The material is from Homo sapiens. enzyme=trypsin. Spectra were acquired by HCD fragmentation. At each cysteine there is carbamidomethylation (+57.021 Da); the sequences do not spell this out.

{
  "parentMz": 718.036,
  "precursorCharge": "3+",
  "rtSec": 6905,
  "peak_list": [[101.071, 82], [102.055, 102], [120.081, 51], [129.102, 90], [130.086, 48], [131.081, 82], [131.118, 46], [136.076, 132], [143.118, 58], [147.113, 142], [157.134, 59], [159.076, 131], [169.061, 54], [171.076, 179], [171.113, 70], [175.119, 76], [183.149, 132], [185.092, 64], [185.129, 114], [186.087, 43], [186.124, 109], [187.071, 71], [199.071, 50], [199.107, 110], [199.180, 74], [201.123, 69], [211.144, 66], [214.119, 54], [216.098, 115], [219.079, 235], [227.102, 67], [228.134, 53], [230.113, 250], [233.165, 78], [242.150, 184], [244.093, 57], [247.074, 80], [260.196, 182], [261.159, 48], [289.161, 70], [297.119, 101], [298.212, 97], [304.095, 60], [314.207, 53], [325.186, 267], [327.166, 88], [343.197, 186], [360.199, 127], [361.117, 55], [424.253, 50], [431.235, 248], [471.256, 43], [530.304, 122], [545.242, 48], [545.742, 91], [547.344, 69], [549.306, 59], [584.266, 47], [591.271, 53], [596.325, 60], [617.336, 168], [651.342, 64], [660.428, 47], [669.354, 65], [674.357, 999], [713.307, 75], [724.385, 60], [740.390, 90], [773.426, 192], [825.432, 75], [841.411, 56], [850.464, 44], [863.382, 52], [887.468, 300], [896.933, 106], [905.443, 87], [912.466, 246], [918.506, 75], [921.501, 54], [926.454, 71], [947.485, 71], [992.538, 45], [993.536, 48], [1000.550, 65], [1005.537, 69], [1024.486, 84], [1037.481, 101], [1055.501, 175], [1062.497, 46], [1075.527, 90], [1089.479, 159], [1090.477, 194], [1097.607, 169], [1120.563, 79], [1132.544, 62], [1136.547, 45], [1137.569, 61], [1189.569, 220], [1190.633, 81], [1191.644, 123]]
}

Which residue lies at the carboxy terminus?
Arginine, symbol R.

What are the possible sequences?
LQTPTQAGEEPLNVGSVAAGGR
Match probability: 99%

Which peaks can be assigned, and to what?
{"Imm-Q": 101.071, "Imm-E": 102.055, "y1": 175.119, "int. AGG": 186.087, "b2": 242.150, "y3": 289.161, "b3-18": 325.186, "int. QTP": 327.166, "b3": 343.197, "y4": 360.199, "int. PLNV": 424.253, "y5": 431.235, "y6": 530.304, "y12^2+": 549.306, "int. PTQAGE": 584.266, "y7": 617.336, "b6-18": 651.342, "b6": 669.354, "y8": 674.357, "b7": 740.390, "y9": 773.426, "y10": 887.468, "b9": 926.454, "y11": 1000.550, "b10-18": 1037.481, "b10": 1055.501, "y12": 1097.607}

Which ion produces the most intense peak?
The m/z 674.357 peak is y8, meaning the last 8 residues (GSVAAGGR), charge 1+.

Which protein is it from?
Histidine--tRNA ligase, mitochondrial (HARS2, P49590), residues 342 to 363.

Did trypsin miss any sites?
No.

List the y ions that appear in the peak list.
y1, y3, y4, y5, y6, y7, y8, y9, y10, y11 and y12.